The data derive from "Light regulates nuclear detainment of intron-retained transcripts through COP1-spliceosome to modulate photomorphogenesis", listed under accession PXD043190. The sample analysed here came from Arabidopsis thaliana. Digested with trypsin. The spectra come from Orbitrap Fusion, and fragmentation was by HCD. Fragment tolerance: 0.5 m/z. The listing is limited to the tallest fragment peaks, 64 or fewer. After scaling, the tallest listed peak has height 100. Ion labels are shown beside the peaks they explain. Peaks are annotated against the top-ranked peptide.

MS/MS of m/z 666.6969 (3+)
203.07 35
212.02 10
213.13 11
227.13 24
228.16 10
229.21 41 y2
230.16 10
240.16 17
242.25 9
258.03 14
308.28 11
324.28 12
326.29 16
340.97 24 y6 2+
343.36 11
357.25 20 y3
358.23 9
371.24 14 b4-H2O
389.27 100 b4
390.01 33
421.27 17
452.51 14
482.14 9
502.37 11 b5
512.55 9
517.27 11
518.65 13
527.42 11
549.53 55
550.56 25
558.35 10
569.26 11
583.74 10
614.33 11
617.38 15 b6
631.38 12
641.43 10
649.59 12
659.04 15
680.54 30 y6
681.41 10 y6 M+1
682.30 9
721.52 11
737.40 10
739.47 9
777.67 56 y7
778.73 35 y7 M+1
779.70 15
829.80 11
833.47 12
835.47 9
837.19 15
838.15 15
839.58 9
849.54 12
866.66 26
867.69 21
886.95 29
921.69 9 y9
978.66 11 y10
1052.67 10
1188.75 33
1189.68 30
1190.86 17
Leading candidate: TSSLIDSAASSGGSPPILKPL
Estimated probability: 99%
Alternatives: none found
Theoretical neutral mass: 1997.0681 Da | Mass error: +0.4 ppm | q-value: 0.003 | Observed mass: 1997.069 Da | Cleavage: one end was not made by the enzyme | Stretches of unproven order: T1-L4, S7-S11, G13-S14, P16-L18, P20-L21